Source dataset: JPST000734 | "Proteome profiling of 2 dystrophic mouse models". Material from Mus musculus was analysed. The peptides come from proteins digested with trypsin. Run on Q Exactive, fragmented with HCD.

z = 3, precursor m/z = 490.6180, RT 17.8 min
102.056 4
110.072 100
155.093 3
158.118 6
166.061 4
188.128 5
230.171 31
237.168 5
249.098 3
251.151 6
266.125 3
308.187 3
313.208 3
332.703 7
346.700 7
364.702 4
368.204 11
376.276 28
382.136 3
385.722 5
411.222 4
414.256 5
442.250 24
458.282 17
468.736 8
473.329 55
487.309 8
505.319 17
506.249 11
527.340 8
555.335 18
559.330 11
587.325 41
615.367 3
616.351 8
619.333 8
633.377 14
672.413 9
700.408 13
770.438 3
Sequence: [+229.1629]-K[+100.0160]EIHQEK[+229.1629] 0.90
PTMs: a TMT 6/10/11-plex tag on the N-terminus, succinylation on K1 and a TMT 6/10/11-plex tag on K7
Chemical formula: C59[13C]8H110N14[15N]2O20
Monoisotopic mass: 1468.8291 Da
Precursor error: +2.1 ppm
Cleavages seen: 6 of 6
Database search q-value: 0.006
Source protein: Triadin (Trdn, E9Q9K5)
Protein's organism: Mus musculus
Measured neutral mass: 1468.832 Da
Identified fragments:
376.276  y1
505.319  y2
633.377  y3
770.438  y4
385.722  y4++
458.282  b1
587.325  b2
700.408  b3
487.309  y2-H2O
615.367  y3-H2O
616.351  y3-NH3
308.187  y3-H2O++
559.330  a2
672.413  a3
251.151  int IH
266.125  int HQ
102.056  E immonium
110.072  H immonium
230.171  tag ion